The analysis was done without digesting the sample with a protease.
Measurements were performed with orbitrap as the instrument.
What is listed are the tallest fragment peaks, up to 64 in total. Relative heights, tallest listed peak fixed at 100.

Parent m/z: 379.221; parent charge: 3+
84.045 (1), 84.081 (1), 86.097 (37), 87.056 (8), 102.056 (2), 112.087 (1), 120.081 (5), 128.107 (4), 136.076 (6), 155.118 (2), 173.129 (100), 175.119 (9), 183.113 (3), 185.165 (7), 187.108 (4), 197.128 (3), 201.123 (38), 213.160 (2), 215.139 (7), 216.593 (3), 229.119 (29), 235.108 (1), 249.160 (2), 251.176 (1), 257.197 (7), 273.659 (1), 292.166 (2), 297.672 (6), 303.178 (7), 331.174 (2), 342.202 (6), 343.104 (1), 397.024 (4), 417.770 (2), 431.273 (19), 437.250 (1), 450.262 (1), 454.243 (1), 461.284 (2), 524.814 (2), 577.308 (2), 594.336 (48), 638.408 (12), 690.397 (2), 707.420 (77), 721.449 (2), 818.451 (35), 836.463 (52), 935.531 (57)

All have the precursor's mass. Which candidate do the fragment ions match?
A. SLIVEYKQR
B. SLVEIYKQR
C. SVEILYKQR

Answer B: SLVEIYKQR. Matched b and y fragment ions: 8 for A, 10 for B and 8 for C.

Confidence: high, 99%
What each peak is: a2 = 173.129, y5 = 707.420, y7 = 935.531, y6 = 836.463, y4 = 594.336, b2 = 201.123, immonium L/I = 86.097, y6-H2O = 818.451, internal VE = 229.119, y3 = 431.273, y1 = 175.119, y2 = 303.178, internal LV-CO = 185.165, y4²⁺ = 297.672, immonium Y = 136.076, internal LVE = 342.202, b2-H2O = 183.113, y4-NH3 = 577.308, immonium E = 102.056, internal LV = 213.160, y8²⁺ = 524.814, y5-NH3 = 690.397, internal YK = 292.166, immonium K-NH3 = 84.081, immonium R-NH3 = 112.087, immonium E-H2O = 84.045